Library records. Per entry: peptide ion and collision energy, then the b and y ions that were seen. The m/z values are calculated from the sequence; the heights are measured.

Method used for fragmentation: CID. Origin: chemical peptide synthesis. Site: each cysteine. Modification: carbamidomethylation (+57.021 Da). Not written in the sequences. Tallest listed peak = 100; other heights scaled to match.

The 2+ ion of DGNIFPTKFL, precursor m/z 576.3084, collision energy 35
173.056 1 b2
279.170 22 y2
287.099 12 b3
303.186 1 y5++
400.183 37 b4
407.265 6 y3
433.263 1 y7++
437.227 1 b8++
490.284 2 y8++
508.313 4 y4
510.761 50 b9++
547.251 55 b5
605.366 98 y5
644.304 3 b6
745.352 6 b7
752.434 100 y6
865.518 5 y7
873.446 37 b8
979.561 1 y8
1020.515 20 b9
1036.583 1 y9

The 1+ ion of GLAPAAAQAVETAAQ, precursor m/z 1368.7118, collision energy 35
390.198 1 y4
410.240 1 b5
481.277 3 b6
519.241 1 y5
552.314 3 b7
618.309 2 y6
680.373 10 b8
689.346 2 y7
751.410 15 b9
817.405 5 y8
850.478 27 b10
888.442 4 y9
959.479 2 y10
979.521 29 b11
1030.516 1 y11
1080.568 39 b12
1127.569 37 y12
1151.605 99 b13
1198.606 16 y13
1222.643 100 b14
1311.690 1 y14

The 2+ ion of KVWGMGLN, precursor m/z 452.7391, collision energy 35
133.061 19 y1
228.171 20 b2
236.139 1 b4++
246.145 4 y2
303.166 32 y3
330.170 1 b6++
386.712 13 b7++
414.250 53 b3
434.207 19 y4
471.271 8 b4
491.228 48 y5
602.312 71 b5
659.333 9 b6
677.308 46 y6
772.417 100 b7
776.376 3 y7

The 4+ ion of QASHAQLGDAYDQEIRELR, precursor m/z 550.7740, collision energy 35
175.119 1 y1
191.787 1 y4+++
200.103 3 b2
209.126 1 y3++
212.601 1 b4++
229.482 1 y5+++
272.496 1 y6+++
287.135 1 b3
287.177 1 y4++
288.203 3 y2
312.148 2 b6++
315.182 1 y7+++
343.719 6 y5++
353.524 1 y8+++
397.201 2 b8++
407.879 7 y9+++
408.240 7 y6++
417.246 1 y3
424.194 2 b4
431.558 6 y10+++
454.715 2 b9++
469.900 5 y11+++
472.270 35 y7++
490.233 3 b10++
495.231 4 b5
526.602 7 y13+++
529.783 25 y8++
569.288 3 y14+++
571.765 1 b11++
573.347 1 y4
592.967 9 y15+++
595.283 1 b16+++
611.315 49 y9++
623.290 4 b6
629.278 3 b12++
638.298 1 b17+++
638.654 1 y16+++
646.833 35 y10++
667.664 14 y17+++
686.431 2 y5
691.343 5 y18+++
693.308 1 b13++
704.347 40 y11++
732.857 100 y12++
736.374 2 b7
757.829 1 b14++
789.400 47 y13++
793.395 1 b8
814.371 1 b15++
815.473 1 y6
853.429 4 y14++
888.947 3 y15++
892.422 3 b16++
908.422 1 b9
943.532 1 y7
957.477 1 y16++
979.459 1 b10
1013.485 1 b18++
1058.559 1 y8
1292.659 1 y10

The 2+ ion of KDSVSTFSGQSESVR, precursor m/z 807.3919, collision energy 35
244.129 6 b2
274.187 1 y2
331.161 5 b3
361.219 9 y3
383.193 2 b7++
425.207 2 y8++
430.230 5 b4
455.219 5 b9++
490.262 8 y4
498.741 1 y9++
517.262 6 b5
519.249 3 b10++
549.265 3 y10++
577.294 20 y5
592.781 2 y11++
618.309 12 b6
627.286 3 b12++
642.315 4 y12++
670.802 3 b13++
685.831 2 y13++
705.353 9 y6
720.336 3 b14++
743.344 18 y14++
762.374 45 y7
765.378 30 b7
849.406 76 y8
852.410 9 b8
909.431 5 b9
996.474 64 y9
1037.490 8 b10
1097.522 52 y10
1124.522 2 b11
1184.554 100 y11
1253.564 10 b12
1283.623 15 y12
1340.596 2 b13
1370.655 32 y13
1439.665 7 b14
1485.682 24 y14

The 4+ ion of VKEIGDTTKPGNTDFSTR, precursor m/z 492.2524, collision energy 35
175.119 1 y1
179.110 1 b3++
182.103 1 y3++
228.171 1 b2
255.637 12 y4++
264.163 1 b5++
276.167 5 y2
313.151 2 y5++
321.676 5 b6++
357.201 2 b10+++
357.213 2 b3
363.199 33 y3
372.200 6 b7++
376.208 1 b11+++
408.539 4 y11+++
414.223 5 b12+++
422.724 3 b8++
442.221 10 y12+++
447.905 13 b13+++
449.207 2 y8++
470.297 10 b4
480.564 100 y13+++
486.247 7 b14+++
497.733 1 y9++
499.571 1 y14+++
510.267 54 y4
527.319 2 b5
535.270 7 b15+++
535.298 7 b10++
537.265 1 y15+++
561.781 3 y10++
563.809 4 b11++
564.281 4 b16+++
580.280 3 y16+++
597.964 2 b17+++
612.304 9 y11++
620.830 19 b12++
625.294 9 y5
642.346 6 b6
662.828 6 y12++
671.354 8 b13++
720.342 11 y13++
726.342 1 y6
728.868 44 b14++
743.393 1 b7
748.852 1 y14++
802.402 1 b15++
805.394 1 y15++
840.385 1 y7
844.441 2 b8
896.442 1 b17++
897.406 1 y8
933.963 1 y17++
972.536 1 b9

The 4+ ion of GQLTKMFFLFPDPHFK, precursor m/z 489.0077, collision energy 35
147.113 1 y1
186.087 8 b2
215.111 1 y5+++
216.124 1 y3++
247.462 1 y6+++
264.650 35 y4++
264.661 35 b5++
294.181 1 y2
296.485 1 y7+++
299.171 3 b3
322.164 1 y5++
330.181 1 b6++
334.180 2 y8+++
370.690 13 y6++
383.203 4 y9+++
400.219 2 b4
403.715 4 b7++
431.240 2 y3
432.225 5 y10+++
444.224 19 y7++
475.906 5 y11+++
477.249 4 b8++
500.766 6 y8++
518.604 2 y12+++
528.293 4 y4
528.314 4 b5
533.791 3 b9++
552.286 31 y13+++
553.950 1 b14+++
574.300 11 y9++
589.981 100 y14+++
602.973 1 b15+++
607.326 5 b10++
632.667 1 y15+++
643.320 1 y5
647.835 6 y10++
655.852 1 b11++
659.354 2 b6
713.355 9 y11++
713.365 9 b12++
740.373 10 y6
777.402 1 y12++
806.423 2 b7
827.926 1 y13++
830.421 1 b14++
884.468 1 y14++
887.441 1 y7
948.497 1 y15++
953.491 1 b8
1000.525 1 y8
1066.575 1 b9
1213.644 1 b10

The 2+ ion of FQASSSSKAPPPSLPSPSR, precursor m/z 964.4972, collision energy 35
276.134 1 b2
347.171 1 b3
359.204 1 y3
434.203 1 b4
446.236 1 y4
469.259 1 y9++
496.246 1 b10++
521.235 1 b5
543.289 7 y5
553.304 1 y11++
593.299 1 b12++
608.267 1 b6
617.351 1 y12++
656.373 3 y6
693.357 1 b14++
695.299 2 b7
704.383 1 y14++
743.405 1 y7
747.899 1 y15++
785.399 1 b16++
791.415 3 y16++
823.394 8 b8
840.457 4 y8
877.441 11 b18++
890.963 1 y18++
894.432 41 b9
937.510 9 y9
991.484 2 b10
1034.563 100 y10
1088.537 1 b11
1105.600 23 y11
1185.590 1 b12
1233.695 4 y12
1272.622 1 b13
1320.727 3 y13
1385.706 5 b14
1407.759 2 y14
1482.759 1 b15
1494.791 1 y15
1569.791 1 b16
1581.823 1 y16
1652.860 1 y17

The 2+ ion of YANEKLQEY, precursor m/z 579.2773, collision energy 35
182.081 15 y1
235.108 22 b2
311.124 17 y2
340.684 1 y5++
349.151 7 b3
360.190 1 b6++
424.219 3 b7++
439.182 9 y3
462.227 13 y7++
478.193 16 b4
488.740 57 b8++
497.746 3 y8++
552.266 9 y4
606.288 13 b5
680.361 23 y5
719.372 22 b6
809.404 15 y6
847.431 100 b7
923.447 78 y7
976.473 58 b8
994.484 9 y8

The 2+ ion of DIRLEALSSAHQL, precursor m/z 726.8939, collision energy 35
229.118 1 b2
260.160 2 y2
349.695 1 b6++
378.206 1 y7++
385.219 2 b3
397.219 6 y3
406.237 1 b7++
449.753 1 b8++
468.257 1 y4
478.246 1 y9++
493.269 1 b9++
498.303 1 b4
528.788 1 b10++
534.788 1 y10++
555.289 3 y5
597.317 20 b11++
612.838 6 y11++
627.346 5 b5
642.321 7 y6
661.347 100 b12++
669.380 52 y12++
698.383 5 b6
755.405 2 y7
811.467 10 b7
826.442 4 y8
898.499 5 b8
955.484 1 y9
985.531 4 b9
1056.568 25 b10
1068.568 2 y10
1193.627 14 b11
1224.670 1 y11
1321.686 1 b12

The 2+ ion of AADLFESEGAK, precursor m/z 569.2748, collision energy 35
218.150 3 y2
246.127 1 y5++
258.108 30 b3
275.171 8 y3
371.193 22 b4
384.182 2 y7++
404.214 9 y4
491.246 31 y5
498.238 14 y9++
518.261 31 b5
533.756 8 y10++
620.289 52 y6
647.304 18 b6
734.336 5 b7
767.357 100 y7
863.378 8 b8
880.441 16 y8
920.400 7 b9
991.437 11 b10
995.468 31 y9
1066.505 1 y10

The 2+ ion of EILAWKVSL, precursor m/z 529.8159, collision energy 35
219.134 10 y2
243.134 8 b2
316.692 1 y5++
318.202 3 y3
352.211 1 y6++
356.218 6 b3
371.218 7 b6++
427.255 9 b4
446.297 100 y4
465.295 2 y8++
613.334 9 b5
632.377 40 y5
703.414 23 y6
741.429 1 b6
816.498 27 y7
840.498 10 b7
927.530 5 b8

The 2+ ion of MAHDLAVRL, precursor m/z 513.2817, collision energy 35
203.085 1 b2
228.089 1 b4++
286.200 1 y5++
288.203 4 y2
340.144 7 b3
343.713 1 y6++
387.271 4 y3
412.243 100 y7++
447.734 27 b8++
447.761 27 y8++
455.171 6 b4
458.309 9 y4
568.255 5 b5
571.393 12 y5
639.292 3 b6
686.420 21 y6
738.360 3 b7
823.478 3 y7
894.461 2 b8
894.516 2 y8

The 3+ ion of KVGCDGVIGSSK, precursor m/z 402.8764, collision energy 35
143.100 1 b3++
147.113 1 y1
189.603 1 y4++
223.115 1 b4++
228.171 1 b2
234.145 1 y2
246.145 81 y5++
280.628 1 b5++
285.192 1 b3
295.679 3 y6++
309.139 4 b6++
321.177 5 y3
324.190 2 y7++
358.673 72 b7++
378.198 79 y4
381.703 3 y8++
415.215 25 b8++
443.726 3 b9++
445.223 1 b4
461.719 1 y9++
487.242 1 b10++
490.229 3 y10++
491.282 100 y5
530.758 3 b11++
539.763 2 y11++
560.250 2 b5
590.351 4 y6
617.271 8 b6
647.372 1 y7
716.340 39 b7
829.424 1 b8